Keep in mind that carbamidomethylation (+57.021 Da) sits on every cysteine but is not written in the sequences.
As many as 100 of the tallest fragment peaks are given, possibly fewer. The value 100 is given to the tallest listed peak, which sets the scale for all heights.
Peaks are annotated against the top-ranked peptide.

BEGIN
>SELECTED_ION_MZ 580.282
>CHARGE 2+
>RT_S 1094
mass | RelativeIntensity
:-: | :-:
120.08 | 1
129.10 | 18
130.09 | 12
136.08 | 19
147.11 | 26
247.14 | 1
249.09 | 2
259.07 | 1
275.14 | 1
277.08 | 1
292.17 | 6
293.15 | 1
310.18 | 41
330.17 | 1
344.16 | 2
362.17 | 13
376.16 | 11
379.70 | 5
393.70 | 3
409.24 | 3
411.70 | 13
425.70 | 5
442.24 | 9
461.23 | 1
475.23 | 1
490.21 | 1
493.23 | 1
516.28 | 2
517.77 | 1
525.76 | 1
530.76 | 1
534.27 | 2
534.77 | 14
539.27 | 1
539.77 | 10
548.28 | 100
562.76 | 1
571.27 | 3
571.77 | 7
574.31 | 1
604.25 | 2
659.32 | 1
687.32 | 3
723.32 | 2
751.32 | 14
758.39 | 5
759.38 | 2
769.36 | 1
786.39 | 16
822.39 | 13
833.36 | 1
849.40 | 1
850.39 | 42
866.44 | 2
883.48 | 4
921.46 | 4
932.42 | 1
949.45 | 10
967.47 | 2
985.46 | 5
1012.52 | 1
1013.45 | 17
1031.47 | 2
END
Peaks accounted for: imm(F) 120.08, y1-H2O+ 129.10, y1-NH3+ 130.09, imm(Y) 136.08, y1+ 147.11, FV internal 247.14, a2+ 249.09, b2-H2O+ 259.07, b2+ 277.08, y2-H2O+ 292.17, y2-NH3+ 293.15, y2+ 310.18, b6++ 376.16, y3+ 409.24, b7++ 425.70, y7++ 442.24, GRNF internal 475.23, b4+ 490.21, precursor-CH4SO++ 548.28, precursor-H2O++ 571.27, precursor-NH3++ 571.77, b5+ 604.25, b6-CH4SO+ 687.32, a6+ 723.32, b6+ 751.32, b7-CH4SO+ 786.39, a7+ 822.39, b7-NH3+ 833.36, b7+ 850.39, y7+ 883.48, b8-CH4SO+ 949.45, a8+ 985.46, y8+ 1012.52, b8+ 1013.45
Shortlist:
- M[Oxidation]EGRNFVYK [near certain]
Monoisotopic mass: 1158.5492 Da | Explained intensity: 80% | Backbone bonds with an ion: 7 of 8

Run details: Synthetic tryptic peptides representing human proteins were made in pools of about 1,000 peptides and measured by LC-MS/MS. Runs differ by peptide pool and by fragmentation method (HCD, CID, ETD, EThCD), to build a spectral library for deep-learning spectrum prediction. Experimental condition: run type: standard; material: synthetic tryptic peptide pool. The mass spectrometer used was Orbitrap Fusion ETD, with HCD as the fragmentation method. Material: synthetic peptides.